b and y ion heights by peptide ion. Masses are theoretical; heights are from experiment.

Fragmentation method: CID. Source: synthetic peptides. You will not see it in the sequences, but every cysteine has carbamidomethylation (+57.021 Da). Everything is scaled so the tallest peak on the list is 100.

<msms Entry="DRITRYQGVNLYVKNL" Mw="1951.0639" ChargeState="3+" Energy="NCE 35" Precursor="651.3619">
<x>187.624 243.637 246.145 272.135 321.688 374.240 375.231 385.219 403.219 432.253 467.249 473.308 486.267 495.759 510.298 545.294 574.327 602.315 636.372 642.368 655.859 658.857 740.389 749.456 784.433 789.923 805.432 840.975 853.970 863.499 910.992 919.026 933.490 962.567 990.512 1019.588 1089.580 1147.647 1203.623 1316.707 1479.770</x>
<intensity>1 1 4 1 1 5 1 1 1 1 1 3 1 1 1 2 1 18 8 16 1 7 49 1 1 100 1 1 83 1 2 1 1 1 1 1 1 1 1 1 1</intensity>
<assignment>"y3 2+" "b4 2+" "y2" "b2" "b5 2+" "y3" "y6 2+" "b3" "b6 2+" "y7 2+" "b7 2+" "y4" "b4" "b8 2+" "y9 2+" "b9 2+" "y10 2+" "b10 2+" "y5" "b5" "y11 2+" "b11 2+" "b12 2+" "y6" "y13 2+" "b13 2+" "b6" "y14 2+" "b14 2+" "y7" "b15 2+" "y15 2+" "b7" "y8" "b8" "y9" "b9" "y10" "b10" "b11" "b12"</assignment>
</msms>

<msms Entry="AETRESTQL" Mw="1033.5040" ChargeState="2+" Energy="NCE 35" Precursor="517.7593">
<x>201.087 260.160 294.143 302.135 337.659 361.208 367.196 388.183 417.719 448.240 452.212 458.236 482.241 577.283 587.278 674.310 733.384 775.358 834.432 903.417 963.474</x>
<intensity>9 10 1 2 1 9 1 5 2 3 100 8 2 3 7 17 3 30 18 19 1</intensity>
<assignment>"b2" "y2" "b5 2+" "b3" "b6 2+" "y3" "y6 2+" "b7 2+" "y7 2+" "y4" "b8 2+" "b4" "y8 2+" "y5" "b5" "b6" "y6" "b7" "y7" "b8" "y8"</assignment>
</msms>

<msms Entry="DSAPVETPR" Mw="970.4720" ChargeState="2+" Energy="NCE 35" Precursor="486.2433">
<x>175.119 203.066 272.172 274.103 301.169 349.695 371.156 373.219 385.214 428.730 470.225 502.262 599.267 601.330 698.383 700.315 769.420 797.368 856.452</x>
<intensity>1 2 4 6 1 100 1 7 31 1 3 10 3 3 59 2 4 1 1</intensity>
<assignment>"y1" "b2" "y2" "b3" "y5 2+" "y6 2+" "b4" "y3" "y7 2+" "y8 2+" "b5" "y4" "b6" "y5" "y6" "b7" "y7" "b8" "y8"</assignment>
</msms>

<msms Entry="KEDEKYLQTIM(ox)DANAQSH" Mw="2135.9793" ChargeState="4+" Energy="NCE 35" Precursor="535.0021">
<x>156.077 186.087 187.090 210.775 221.606 243.109 258.145 265.129 278.627 314.146 345.510 371.167 373.172 379.193 397.190 442.204 445.177 453.732 465.899 504.241 517.761 527.920 545.931 552.243 556.247 565.935 568.285 589.614 616.272 624.827 627.284 627.288 630.309 632.300 661.311 670.302 672.814 698.345 742.311 754.346 755.858 791.377 793.373 818.393 848.398 889.347 906.457 940.428 947.946 991.462 1002.431 1034.515 1103.479 1135.563 1248.647</x>
<intensity>3 1 1 1 1 4 1 1 5 1 1 5 2 1 1 14 4 5 25 48 13 1 1 2 60 12 4 7 4 12 2 2 1 2 2 1 2 11 5 1 100 14 1 1 4 2 1 1 1 1 1 1 1 1 1</intensity>
<assignment>"y1" "y3 2+" "b3 2+" "b5 3+" "y4 2+" "y2" "b2" "b6 3+" "y5 2+" "y6 2+" "b8 3+" "y3" "b3" "b9 3+" "b6 2+" "y4" "y8 2+" "b7 2+" "b11 3+" "b12 3+" "b8 2+" "b13 3+" "y14 3+" "y10 2+" "y5" "b14 3+" "b9 2+" "b15 3+" "y11 2+" "b10 2+" "y6" "y16 3+" "b5" "b16 3+" "b17 3+" "y17 3+" "y12 2+" "b11 2+" "y7" "y13 2+" "b12 2+" "b13 2+" "b6" "y14 2+" "b14 2+" "y8" "b7" "y16 2+" "b16 2+" "b17 2+" "y9" "b8" "y10" "b9" "b10"</assignment>
</msms>

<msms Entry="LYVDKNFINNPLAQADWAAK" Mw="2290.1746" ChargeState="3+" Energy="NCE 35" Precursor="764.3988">
<x>218.150 277.155 289.187 310.176 331.169 367.198 376.223 395.198 430.717 475.266 487.259 491.250 497.274 535.785 554.295 590.293 592.807 611.317 619.345 649.828 659.843 661.330 706.370 716.385 733.388 751.904 779.904 789.389 815.933 836.926 851.452 860.426 880.456 900.973 908.965 958.487 973.510 993.540 1002.005 1008.021 1037.523 1070.563 1073.042 1089.553 1107.583 1184.606 1221.626 1298.649 1318.679 1431.763 1502.800 1558.801</x>
<intensity>1 9 4 1 1 1 4 1 5 12 6 3 2 79 10 32 11 24 8 18 20 41 21 32 17 19 4 67 10 4 24 100 16 9 18 21 19 34 10 88 15 53 17 7 13 7 20 6 1 1 1 1</intensity>
<assignment>"y2" "b2" "y3" "b5 2+" "y6 2+" "b6 2+" "b3" "y7 2+" "y8 2+" "y4" "y9 2+" "b4" "b8 2+" "y10 2+" "b9 2+" "y5" "y11 2+" "b10 2+" "b5" "y12 2+" "b11 2+" "y6" "y13 2+" "b12 2+" "b6" "b13 2+" "y14 2+" "y7" "b14 2+" "y15 2+" "b15 2+" "y8" "b7" "y16 2+" "b16 2+" "y17 2+" "y9" "b8" "b17 2+" "y18 2+" "b18 2+" "y10" "b19 2+" "y19 2+" "b9" "y11" "b10" "y12" "b11" "b12" "b13" "y14"</assignment>
</msms>

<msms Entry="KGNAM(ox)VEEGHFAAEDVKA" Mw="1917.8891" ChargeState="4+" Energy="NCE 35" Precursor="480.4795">
<x>159.113 186.106 186.124 216.626 218.150 259.623 281.148 300.167 309.157 317.218 352.185 371.204 373.679 406.185 425.719 429.864 432.245 434.870 438.200 453.543 467.893 494.248 496.558 516.905 518.239 522.759 534.900 535.240 540.584 561.288 567.923 578.598 587.280 608.774 610.621 617.308 632.325 644.293 651.802 679.812 701.336 703.362 744.333 746.350 801.846 810.372 850.430 851.380 867.394 875.393 987.489 1044.511 1069.473</x>
<intensity>1 1 1 1 4 38 2 3 10 19 4 20 32 5 6 13 19 19 17 23 37 3 14 9 46 26 8 8 12 15 6 25 60 8 26 22 31 24 100 47 80 4 6 4 3 1 1 3 1 1 1 1 1</intensity>
<assignment>"y3 2+" "b4 2+" "b2" "y4 2+" "y2" "b5 2+" "y5 2+" "b3" "b6 2+" "y3" "y7 2+" "b4" "b7 2+" "b11 3+" "y8 2+" "b12 3+" "y4" "y12 3+" "b8 2+" "b13 3+" "y13 3+" "y9 2+" "b14 3+" "y14 3+" "b5" "y10 2+" "b15 3+" "b10 2+" "y15 3+" "y5" "b16 3+" "y16 3+" "y11 2+" "b11 2+" "b17 3+" "b6" "y6" "b12 2+" "y12 2+" "b13 2+" "y13 2+" "y7" "b14 2+" "b7" "b15 2+" "y15 2+" "y8" "b16 2+" "y16 2+" "b8" "y9" "y10" "b10"</assignment>
</msms>

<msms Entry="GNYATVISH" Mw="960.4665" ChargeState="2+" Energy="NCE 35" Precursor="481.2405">
<x>156.077 172.072 228.134 243.109 278.658 314.177 335.135 356.193 395.708 406.172 452.730 455.261 507.220 556.309 606.288 627.346 719.372 790.409 806.404 904.452</x>
<intensity>4 17 1 16 1 1 41 40 16 35 2 44 15 100 14 82 6 44 3 1</intensity>
<assignment>"y1" "b2" "y4 2+" "y2" "y5 2+" "y6 2+" "b3" "y3" "y7 2+" "b4" "y8 2+" "y4" "b5" "y5" "b6" "y6" "b7" "y7" "b8" "y8"</assignment>
</msms>

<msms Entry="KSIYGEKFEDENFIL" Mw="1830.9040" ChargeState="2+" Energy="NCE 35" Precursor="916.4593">
<x>329.218 392.254 477.258 492.282 506.297 541.779 549.303 599.293 635.340 642.311 663.814 678.346 720.836 794.370 806.441 808.896 850.912 852.412 879.409 953.509 1026.478 1082.552 1154.573 1197.579 1283.615 1326.621 1340.637 1440.664 1503.700 1587.733 1616.784 1703.816</x>
<intensity>1 1 1 4 3 1 1 2 1 1 2 10 5 21 7 1 100 3 1 3 1 7 4 9 1 6 3 2 1 1 1 1</intensity>
<assignment>"b3" "y3" "b8 2+" "b4" "y4" "b9 2+" "b5" "b10 2+" "y5" "y10 2+" "b11 2+" "b6" "b12 2+" "b13 2+" "b7" "y13 2+" "b14 2+" "y14 2+" "y7" "b8" "y8" "b9" "y9" "b10" "y10" "b11" "y11" "b12" "y12" "b13" "y13" "y14"</assignment>
</msms>

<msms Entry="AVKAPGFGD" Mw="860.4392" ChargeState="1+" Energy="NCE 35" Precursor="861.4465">
<x>299.208 338.135 370.245 395.156 467.298 492.209 524.319 563.246 671.388 691.341 728.409 790.409</x>
<intensity>1 3 5 1 1 100 1 40 13 14 23 1</intensity>
<assignment>"b3" "y3" "b4" "y4" "b5" "y5" "b6" "y6" "b7" "y7" "b8" "y8"</assignment>
</msms>